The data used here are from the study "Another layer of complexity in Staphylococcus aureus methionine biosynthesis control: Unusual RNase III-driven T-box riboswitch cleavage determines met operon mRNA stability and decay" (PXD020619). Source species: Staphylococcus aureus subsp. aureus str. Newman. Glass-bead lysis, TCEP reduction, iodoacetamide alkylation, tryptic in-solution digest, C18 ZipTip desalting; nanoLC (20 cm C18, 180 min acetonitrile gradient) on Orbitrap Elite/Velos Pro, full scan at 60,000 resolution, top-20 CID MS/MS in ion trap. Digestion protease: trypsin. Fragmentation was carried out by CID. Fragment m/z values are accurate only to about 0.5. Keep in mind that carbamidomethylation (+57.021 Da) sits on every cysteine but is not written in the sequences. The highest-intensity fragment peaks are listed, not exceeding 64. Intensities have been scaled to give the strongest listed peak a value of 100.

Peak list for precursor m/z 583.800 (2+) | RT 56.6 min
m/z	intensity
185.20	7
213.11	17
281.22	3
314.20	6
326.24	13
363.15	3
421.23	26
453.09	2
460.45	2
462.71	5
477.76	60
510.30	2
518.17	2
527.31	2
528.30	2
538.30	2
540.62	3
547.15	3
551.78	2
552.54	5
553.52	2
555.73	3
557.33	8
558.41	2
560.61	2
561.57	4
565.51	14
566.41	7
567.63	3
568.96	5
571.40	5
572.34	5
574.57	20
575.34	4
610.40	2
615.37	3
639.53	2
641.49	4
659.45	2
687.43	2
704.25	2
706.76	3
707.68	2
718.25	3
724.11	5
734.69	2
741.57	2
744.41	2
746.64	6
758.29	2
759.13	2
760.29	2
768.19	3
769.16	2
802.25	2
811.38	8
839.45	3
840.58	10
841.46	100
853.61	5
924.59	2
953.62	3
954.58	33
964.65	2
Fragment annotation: 314.20 = y2 +ER(+10), 615.37 = y5 +GED, 744.41 = y6 +E, 841.46 = y7 +P, 421.23 = y7 2+, 954.58 = y8 +L, 477.76 = y8 2+, 213.11 = b2 +IV, 326.24 = b3 +L, 552.54 = b5 +PE, 853.61 = b8 +GED, 574.57 = parent-H2O 2+, 553.52 = b5 13C
Best candidate: IVLPEGEDER(+10), near certain, 99%
Theoretical neutral mass: 1165.5854 Da; Bonds covered: 5 of 9; Observed mass: 1165.585 Da; Residues the ladder does not order: I1-V2, G6-D8, E9-R10